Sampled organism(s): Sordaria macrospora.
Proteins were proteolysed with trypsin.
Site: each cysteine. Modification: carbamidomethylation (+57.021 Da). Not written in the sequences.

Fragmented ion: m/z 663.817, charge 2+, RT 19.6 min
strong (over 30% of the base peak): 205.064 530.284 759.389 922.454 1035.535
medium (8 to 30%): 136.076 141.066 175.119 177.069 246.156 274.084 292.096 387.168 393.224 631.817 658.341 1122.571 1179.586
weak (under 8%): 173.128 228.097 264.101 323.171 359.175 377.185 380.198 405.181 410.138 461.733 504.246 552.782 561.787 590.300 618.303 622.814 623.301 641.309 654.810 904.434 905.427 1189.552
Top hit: M(+15.99)GSLYTQHFAR
Match confidence: confident, 99%
Modifications: oxidation on M1
Chemical formula: C58H87N17O17S
Matched intensity: 95%
Cleavages seen: 10 of 10
Species: Sordaria macrospora
Observed mass: 1325.619 Da
Explained peaks: 136.076 Imm-Y, 141.066 b2-CH4SO, 175.119 y1, 177.069 a2, 205.064 b2, 228.097 b3-CH4SO, 246.156 y2, 264.101 a3, 274.084 b3-H2O, 292.096 b3, 377.185 a4, 380.198 y6^2, 387.168 b4-H2O, 393.224 y3, 405.181 b4, 461.733 y7^2, 504.246 b5-CH4SO, 530.284 y4, 552.782 y9-H2O^2, 561.787 y9^2, 590.300 y10^2, 631.817 parent-CH4SO^2, 641.309 y5-NH3, 654.810 parent-H2O^2, 658.341 y5, 759.389 y6, 904.434 y7-H2O, 905.427 y7-NH3, 922.454 y7, 1035.535 y8, 1122.571 y9, 1179.586 y10